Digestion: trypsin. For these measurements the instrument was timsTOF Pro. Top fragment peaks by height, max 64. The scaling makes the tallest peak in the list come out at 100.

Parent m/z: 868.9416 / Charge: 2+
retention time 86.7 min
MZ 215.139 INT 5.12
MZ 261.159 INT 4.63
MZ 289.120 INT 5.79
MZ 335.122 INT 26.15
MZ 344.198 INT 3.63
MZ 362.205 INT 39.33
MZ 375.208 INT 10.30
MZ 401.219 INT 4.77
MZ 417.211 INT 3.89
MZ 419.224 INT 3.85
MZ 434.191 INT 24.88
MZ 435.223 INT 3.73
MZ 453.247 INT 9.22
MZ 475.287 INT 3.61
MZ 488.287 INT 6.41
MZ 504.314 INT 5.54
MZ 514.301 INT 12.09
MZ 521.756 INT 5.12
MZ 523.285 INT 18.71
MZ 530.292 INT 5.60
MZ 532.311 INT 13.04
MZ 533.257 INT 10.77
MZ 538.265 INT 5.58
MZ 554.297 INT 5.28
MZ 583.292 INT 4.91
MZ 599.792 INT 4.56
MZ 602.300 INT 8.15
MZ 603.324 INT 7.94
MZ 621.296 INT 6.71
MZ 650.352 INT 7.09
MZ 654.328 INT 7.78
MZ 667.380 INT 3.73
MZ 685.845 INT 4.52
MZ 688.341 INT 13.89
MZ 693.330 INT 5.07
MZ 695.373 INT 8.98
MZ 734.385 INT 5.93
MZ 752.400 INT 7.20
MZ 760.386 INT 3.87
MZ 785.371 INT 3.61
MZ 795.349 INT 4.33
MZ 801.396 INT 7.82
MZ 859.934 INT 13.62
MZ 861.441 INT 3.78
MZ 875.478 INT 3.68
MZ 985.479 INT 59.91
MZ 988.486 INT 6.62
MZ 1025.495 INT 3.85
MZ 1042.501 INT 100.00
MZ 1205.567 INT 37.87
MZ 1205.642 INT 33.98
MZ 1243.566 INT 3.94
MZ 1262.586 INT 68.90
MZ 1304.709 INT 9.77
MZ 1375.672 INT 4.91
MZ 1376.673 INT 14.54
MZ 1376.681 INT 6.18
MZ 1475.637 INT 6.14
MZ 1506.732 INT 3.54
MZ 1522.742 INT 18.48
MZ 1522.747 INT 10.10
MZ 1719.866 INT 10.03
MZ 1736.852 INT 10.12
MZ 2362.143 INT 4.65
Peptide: TIFLGYGPSFMFQTK
Probability: 99%
Next best: nothing close
Modifications: none
Molecular formula: C84H121N17O21S
Calculated monoisotopic mass: 1735.8644 Da
Mass error: +2.5 ppm
Matched intensity: 60%
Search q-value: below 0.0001
Observed mass: 1735.869 Da
Assigned peaks: 1042.501 is y9 | 1262.586 is y11 | 985.479 is y8 | 362.205 is b3 | 1205.567 is y10 | 523.285 is y4 | 1522.742 is y13 | 688.341 is y12++ | 859.934 is prec-H2O++ | 532.311 is b5 | 514.301 is b5-H2O | 695.373 is b6 | 801.396 is y6 | 654.328 is y5 | 752.400 is b7 | 1376.681 is y12 13C | 734.385 is b7-H2O | 504.314 is a5 | 215.139 is b2 | 521.756 is y9++ | 1375.672 is y12 | 261.159 is internal-IF | 667.380 is a6 | 344.198 is b3-H2O | 475.287 is b4